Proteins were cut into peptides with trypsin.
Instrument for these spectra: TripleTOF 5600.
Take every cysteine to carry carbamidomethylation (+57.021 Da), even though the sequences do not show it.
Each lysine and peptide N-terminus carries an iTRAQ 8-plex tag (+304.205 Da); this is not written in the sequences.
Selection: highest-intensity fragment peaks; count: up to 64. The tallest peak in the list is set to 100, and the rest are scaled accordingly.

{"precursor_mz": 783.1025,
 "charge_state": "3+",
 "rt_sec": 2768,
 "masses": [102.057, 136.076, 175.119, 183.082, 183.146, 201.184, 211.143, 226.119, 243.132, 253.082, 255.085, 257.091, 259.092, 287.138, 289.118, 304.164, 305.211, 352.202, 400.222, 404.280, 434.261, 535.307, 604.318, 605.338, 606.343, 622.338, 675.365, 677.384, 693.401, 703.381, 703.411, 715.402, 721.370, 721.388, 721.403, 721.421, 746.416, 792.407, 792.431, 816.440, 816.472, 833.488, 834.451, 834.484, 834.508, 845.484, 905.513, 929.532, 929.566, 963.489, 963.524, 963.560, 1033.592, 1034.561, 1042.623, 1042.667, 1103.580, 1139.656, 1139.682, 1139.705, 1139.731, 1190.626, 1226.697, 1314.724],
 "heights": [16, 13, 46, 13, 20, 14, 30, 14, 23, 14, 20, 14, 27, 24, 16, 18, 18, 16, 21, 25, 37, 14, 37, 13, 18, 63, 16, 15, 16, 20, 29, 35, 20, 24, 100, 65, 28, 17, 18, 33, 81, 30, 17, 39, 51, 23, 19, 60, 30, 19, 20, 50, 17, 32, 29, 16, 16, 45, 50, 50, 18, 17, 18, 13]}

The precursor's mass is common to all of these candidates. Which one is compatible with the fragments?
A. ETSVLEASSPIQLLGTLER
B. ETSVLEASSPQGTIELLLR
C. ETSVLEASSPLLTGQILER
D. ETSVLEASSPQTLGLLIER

ETSVLEASSPLLTGQILER, labeled C. The b and y ions that match come to 13 for A, 11 for B, 15 for C and 12 for D.

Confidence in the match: 0.99
Peak annotations: 721.403 (b4) | 816.472 (y7) | 622.338 (b3) | 929.532 (y8) | 1139.682 (y10) | 175.119 (y1) | 834.484 (b5) | 604.318 (b3-18) | 434.261 (b1) | 715.402 (y6) | 1034.561 (b7) | 211.143 (int(PL)) | 1042.623 (y9) | 287.138 (y2-17) | 243.132 (int(LE)) | 400.222 (y3-17) | 703.381 (b4-18) | 963.524 (b6) | 305.211 (tag ion) | 304.164 (y2) | 1226.697 (y11) | 1190.626 (b9-18) | 1103.580 (b8-18) | 535.307 (b2) | 605.338 (y11-17^2)